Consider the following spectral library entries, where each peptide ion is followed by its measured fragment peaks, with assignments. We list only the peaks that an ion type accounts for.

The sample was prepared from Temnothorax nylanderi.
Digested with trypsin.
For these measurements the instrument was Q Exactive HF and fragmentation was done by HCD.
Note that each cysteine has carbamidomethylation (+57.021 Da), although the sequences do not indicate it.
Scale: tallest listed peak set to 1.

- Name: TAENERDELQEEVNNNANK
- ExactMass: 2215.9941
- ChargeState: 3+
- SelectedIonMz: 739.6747
m/z (Th)  I  annotation
173.093  0.87  b2
261.157  0.24  y2
446.237  0.29  y4
560.276  0.22  y5
636.805  0.39  y11++
657.299  0.24  y6-NH3
674.324  0.66  y6
773.389  0.34  y7
902.421  0.50  y8
945.405  0.82  b8
1014.456  0.40  y9-NH3
1031.471  0.41  y9
1058.474  1.00  b9
Certainty: confident

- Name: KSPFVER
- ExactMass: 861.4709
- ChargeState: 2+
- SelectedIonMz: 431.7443
m/z (Th)  I  annotation
101.108  0.11  a1
102.055  0.04  imm(E)
112.088  0.04  imm(R-NH3)
120.081  0.51  imm(F)
175.119  0.17  y1
198.124  0.14  b2-H2O
199.108  0.06  b2-NH3
216.135  0.05  b2
304.164  0.04  y2
324.179  0.44  y5++
403.230  0.14  y3
422.737  0.04  p-H2O++
541.318  0.10  b5-H2O
550.296  0.28  y4
647.352  1.00  y5
734.387  0.64  y6
Certainty: confident

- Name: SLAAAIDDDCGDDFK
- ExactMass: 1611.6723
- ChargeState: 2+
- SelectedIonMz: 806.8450
m/z (Th)  I  annotation
157.134  0.14  int(LA-CO)
173.129  1.00  a2
185.129  0.07  int(LA)
201.123  1.00  b2
214.118  0.22  int(AAA)
254.151  0.14  b3-H2O
256.165  0.08  int(LAA)
272.161  0.87  b3
294.180  0.24  y2
315.203  0.07  a4
325.187  0.24  b4-H2O
343.198  0.38  b4
386.239  0.11  a5
396.225  0.20  b5-H2O
409.209  0.14  y3
414.234  0.25  b5
448.115  0.13  int(DDCG)
581.257  0.17  y5
741.293  0.29  y6
856.314  0.21  y7
971.341  0.31  y8
1086.368  0.89  y9
1199.451  0.58  y10
1270.486  0.41  y11
1412.569  0.15  y13
Certainty: confident